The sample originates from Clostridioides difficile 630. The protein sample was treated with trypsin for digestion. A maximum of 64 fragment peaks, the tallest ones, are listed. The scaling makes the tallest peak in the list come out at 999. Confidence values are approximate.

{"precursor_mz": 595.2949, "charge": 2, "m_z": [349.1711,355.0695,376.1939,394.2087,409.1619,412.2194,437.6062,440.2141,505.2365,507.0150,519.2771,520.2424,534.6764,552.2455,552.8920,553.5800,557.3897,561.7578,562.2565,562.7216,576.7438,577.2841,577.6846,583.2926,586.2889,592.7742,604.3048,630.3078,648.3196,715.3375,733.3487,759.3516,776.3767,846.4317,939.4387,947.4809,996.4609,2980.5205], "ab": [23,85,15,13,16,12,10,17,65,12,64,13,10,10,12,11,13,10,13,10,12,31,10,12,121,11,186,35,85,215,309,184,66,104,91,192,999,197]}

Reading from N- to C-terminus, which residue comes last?
R = arginine.

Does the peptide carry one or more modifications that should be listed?
Modifications to report: none.

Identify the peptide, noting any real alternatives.
QNTIEVENSR
Assignment confidence: very high, 99%
Other possibilities: none found

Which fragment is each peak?
| m/z | ion |
|---|---|
| 376.1939 | y3 |
| 505.2365 | y4 |
| 604.3048 | y5 |
| 733.3487 | y6 |
| 846.4317 | y7 |
| 947.4809 | y8 |
| 586.2889 | b5 |
| 715.3375 | y6-H2O |
| 440.2141 | b4-NH3 |